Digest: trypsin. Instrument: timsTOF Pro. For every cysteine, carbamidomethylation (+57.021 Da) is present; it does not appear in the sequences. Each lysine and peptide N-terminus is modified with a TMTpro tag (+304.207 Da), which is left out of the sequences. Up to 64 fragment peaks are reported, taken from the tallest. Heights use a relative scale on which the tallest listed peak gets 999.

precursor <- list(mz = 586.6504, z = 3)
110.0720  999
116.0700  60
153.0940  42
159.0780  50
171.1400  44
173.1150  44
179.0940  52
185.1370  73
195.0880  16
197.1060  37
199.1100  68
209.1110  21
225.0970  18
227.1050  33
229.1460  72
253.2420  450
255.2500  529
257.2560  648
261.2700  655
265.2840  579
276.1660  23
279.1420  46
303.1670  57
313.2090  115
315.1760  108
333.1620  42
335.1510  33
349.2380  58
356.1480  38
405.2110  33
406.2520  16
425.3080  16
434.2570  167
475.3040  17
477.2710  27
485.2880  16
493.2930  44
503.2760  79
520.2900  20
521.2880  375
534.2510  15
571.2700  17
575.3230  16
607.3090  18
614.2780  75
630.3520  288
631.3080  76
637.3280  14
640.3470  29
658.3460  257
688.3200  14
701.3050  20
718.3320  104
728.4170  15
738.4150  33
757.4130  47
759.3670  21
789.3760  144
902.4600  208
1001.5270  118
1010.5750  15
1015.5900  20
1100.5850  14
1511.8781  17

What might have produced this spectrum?
ESHVVLASPEETR, near certain

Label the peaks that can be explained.
110.07 -> immonium H, 159.08 -> AS internal, 225.10 -> SH internal, 276.17 -> y2, 356.15 -> PEE internal, 405.21 -> y3, 434.26 -> b1, 485.29 -> b6²⁺, 493.29 -> a2, 503.28 -> b2-H2O, 521.29 -> b2, 534.25 -> y4, 614.28 -> y5-NH3, 630.35 -> a3, 631.31 -> y5, 640.35 -> b3-H2O, 658.35 -> b3, 701.31 -> y6-NH3, 718.33 -> y6, 757.41 -> b4, 789.38 -> y7, 902.46 -> y8, 1001.53 -> y9, 1100.59 -> y10

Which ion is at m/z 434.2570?
The peak at m/z 434.2570 is assigned to b1, which represents the first residue (E), charge 1+.

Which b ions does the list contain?
b1, b2, b3, b4 and b6.